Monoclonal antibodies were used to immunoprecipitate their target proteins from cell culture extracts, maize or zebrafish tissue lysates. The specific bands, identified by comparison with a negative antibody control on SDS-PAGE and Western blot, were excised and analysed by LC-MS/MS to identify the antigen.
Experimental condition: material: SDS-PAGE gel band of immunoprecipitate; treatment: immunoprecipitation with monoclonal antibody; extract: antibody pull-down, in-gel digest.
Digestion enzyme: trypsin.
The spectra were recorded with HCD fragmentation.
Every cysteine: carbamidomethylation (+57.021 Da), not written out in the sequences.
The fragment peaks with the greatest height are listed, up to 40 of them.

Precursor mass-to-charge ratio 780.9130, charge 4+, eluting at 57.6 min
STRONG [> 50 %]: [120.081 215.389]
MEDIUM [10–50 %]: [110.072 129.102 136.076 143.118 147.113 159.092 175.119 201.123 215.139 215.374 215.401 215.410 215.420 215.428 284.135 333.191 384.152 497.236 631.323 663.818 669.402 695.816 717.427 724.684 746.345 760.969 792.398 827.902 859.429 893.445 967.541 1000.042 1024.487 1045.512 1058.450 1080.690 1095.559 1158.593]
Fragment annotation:
175.119,y1
669.402,y6
1080.690,y10
792.398,b7
893.445,b8
1024.487,b9
136.076,imm. Y
Possible peptides:
1. RLTGSYNTMVGNNEGSM[+15.9949]VLGLKLPNLLGR (low, 60%)